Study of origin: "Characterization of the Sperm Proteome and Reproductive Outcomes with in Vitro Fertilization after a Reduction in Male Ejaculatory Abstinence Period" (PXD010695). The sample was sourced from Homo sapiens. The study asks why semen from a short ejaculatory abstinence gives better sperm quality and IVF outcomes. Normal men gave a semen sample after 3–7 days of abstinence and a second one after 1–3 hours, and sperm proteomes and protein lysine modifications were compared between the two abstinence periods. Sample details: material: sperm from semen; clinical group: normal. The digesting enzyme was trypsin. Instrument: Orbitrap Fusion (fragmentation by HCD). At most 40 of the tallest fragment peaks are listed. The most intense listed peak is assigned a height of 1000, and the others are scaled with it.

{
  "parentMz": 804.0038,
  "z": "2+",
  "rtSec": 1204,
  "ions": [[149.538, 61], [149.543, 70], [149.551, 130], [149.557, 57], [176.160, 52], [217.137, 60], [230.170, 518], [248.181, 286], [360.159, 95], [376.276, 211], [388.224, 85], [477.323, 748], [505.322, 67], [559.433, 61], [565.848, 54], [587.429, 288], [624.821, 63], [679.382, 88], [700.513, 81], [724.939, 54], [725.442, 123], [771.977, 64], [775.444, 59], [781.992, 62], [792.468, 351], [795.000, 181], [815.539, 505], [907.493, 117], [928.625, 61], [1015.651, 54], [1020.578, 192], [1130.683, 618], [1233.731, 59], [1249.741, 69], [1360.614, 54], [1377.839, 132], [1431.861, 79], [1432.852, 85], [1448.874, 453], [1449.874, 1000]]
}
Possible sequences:
#1 [+229.1629]-K[+229.1629]LDLSDTK[+229.1629] (prob. 0.99)
Mods: a TMT 6/10/11-plex tag on the N-terminus, a TMT 6/10/11-plex tag on K1 and a TMT 6/10/11-plex tag on K8; Chemical formula: C63[13C]12H130N13[15N]3O21; Calculated monoisotopic mass: 1605.9910 Da; Bonds covered: 7 of 7; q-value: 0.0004; Measured neutral mass: 1605.993 Da
What each peak is:
376.276  y1 +K[+229.1629]
477.323  y2 +T
679.382  y4 +SD
792.468  y5 +L
907.493  y6 +D
1020.578  y7 +L
587.429  b1 +[+229.1629]-K[+229.1629]
700.513  b2 +L
815.539  b3 +D
928.625  b4 +L
1015.651  b5 +S
1130.683  b6 +D
565.848  b6²⁺
775.444  y5-NH3
388.224  y5-NH3²⁺
559.433  a1
795.000  prec-H2O²⁺
230.170  cleaved tag